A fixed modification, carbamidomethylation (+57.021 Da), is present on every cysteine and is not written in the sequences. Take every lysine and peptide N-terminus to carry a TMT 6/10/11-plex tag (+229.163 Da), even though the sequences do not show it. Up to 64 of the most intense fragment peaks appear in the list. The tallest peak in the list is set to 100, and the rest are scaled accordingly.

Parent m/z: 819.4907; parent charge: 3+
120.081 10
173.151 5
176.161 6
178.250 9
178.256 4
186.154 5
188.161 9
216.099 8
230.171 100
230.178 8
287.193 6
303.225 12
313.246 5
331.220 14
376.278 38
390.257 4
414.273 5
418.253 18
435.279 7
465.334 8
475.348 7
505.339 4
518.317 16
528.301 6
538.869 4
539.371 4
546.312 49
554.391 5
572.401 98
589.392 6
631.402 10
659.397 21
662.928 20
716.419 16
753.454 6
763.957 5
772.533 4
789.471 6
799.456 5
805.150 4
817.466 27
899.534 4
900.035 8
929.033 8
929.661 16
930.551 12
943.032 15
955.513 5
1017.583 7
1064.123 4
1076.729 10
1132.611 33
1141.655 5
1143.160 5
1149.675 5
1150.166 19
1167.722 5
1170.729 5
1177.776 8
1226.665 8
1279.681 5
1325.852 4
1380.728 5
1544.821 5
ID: TSQIGTLSDFTFKPVK (0.99)
Molecular formula: C105[13C]12H189N22[15N]3O31; Matched intensity: 81%; Cleavages seen: 15 of 15; Neutral mass: 2455.450 Da; Cleavage: one end was not made by the enzyme; Residues whose order the peaks leave open: none
Assignments:
120.081 10 F immonium
173.151 5 none
176.161 6 none
178.250 9 none
178.256 4 none
186.154 5 none
188.161 9 none
216.099 8 int. SQ
230.171 100 intact tag
230.178 8 none
287.193 6 none
303.225 12 a1
313.246 5 none
331.220 14 b1
376.278 38 y1
390.257 4 a2
414.273 5 none
418.253 18 b2
435.279 7 none
465.334 8 y4++
475.348 7 y2
505.339 4 int. FK
518.317 16 a3
528.301 6 b3-H2O
538.869 4 y5++
539.371 4 y5++ isotope
546.312 49 b3
554.391 5 y3-H2O
572.401 98 y3
589.392 6 y6++
631.402 10 a4
659.397 21 b4
662.928 20 y7++
716.419 16 b5
753.454 6 int. FTFK
763.957 5 y9++
772.533 4 none
789.471 6 a6
799.456 5 b6-H2O
805.150 4 none
817.466 27 b6
899.534 4 y12++
900.035 8 y12++ isotope
929.033 8 none
929.661 16 y4
930.551 12 b7
943.032 15 b13++
955.513 5 none
1017.583 7 b8
1064.123 4 none
1076.729 10 y5
1132.611 33 b9
1141.655 5 none
1143.160 5 none
1149.675 5 none
1150.166 19 none
1167.722 5 none
1170.729 5 none
1177.776 8 y6
1226.665 8 none
1279.681 5 b10
1325.852 4 none
1380.728 5 b11
1544.821 5 none

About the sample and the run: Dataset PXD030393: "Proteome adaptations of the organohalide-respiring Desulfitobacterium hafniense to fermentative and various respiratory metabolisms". Organism(s): Desulfitobacterium hafniense DCB-2. Conditions of this sample: strain: DCB-2; material: cells; extract: OFF-Gel peptide fraction; fraction: 11. Protein digestion was performed with trypsin. The instrument was Orbitrap Fusion Lumos, and the fragmentation method was HCD.